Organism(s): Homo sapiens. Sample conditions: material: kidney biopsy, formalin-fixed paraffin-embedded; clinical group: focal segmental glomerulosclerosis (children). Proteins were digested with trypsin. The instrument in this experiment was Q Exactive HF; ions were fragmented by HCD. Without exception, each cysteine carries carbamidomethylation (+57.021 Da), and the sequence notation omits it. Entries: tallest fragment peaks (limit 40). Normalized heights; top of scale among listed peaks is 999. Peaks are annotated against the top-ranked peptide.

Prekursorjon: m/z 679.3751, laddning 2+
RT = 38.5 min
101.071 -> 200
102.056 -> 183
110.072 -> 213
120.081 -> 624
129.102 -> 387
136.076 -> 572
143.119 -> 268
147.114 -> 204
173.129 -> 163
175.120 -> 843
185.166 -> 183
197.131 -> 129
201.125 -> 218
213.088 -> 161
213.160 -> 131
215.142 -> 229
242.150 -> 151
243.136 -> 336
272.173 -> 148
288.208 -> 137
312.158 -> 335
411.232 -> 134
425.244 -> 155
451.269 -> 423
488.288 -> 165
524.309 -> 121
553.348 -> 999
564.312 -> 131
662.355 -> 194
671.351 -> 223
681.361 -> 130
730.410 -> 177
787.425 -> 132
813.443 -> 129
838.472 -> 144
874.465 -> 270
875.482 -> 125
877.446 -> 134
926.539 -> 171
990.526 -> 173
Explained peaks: 175.12 = y1 | 288.21 = y2 | 488.29 = y4 | 787.43 = y7 | 874.47 = y8 | 243.14 = b2 | 215.14 = a2 | 101.07 = Q immonium | 102.06 = E immonium
Proposed peptide: LELQSALDAEIR (prob. 0.99)
Elemental formula: C58H100N16O21
Share of listed intensity explained: 25%
Bonds covered: 6 of 11
Species: Homo sapiens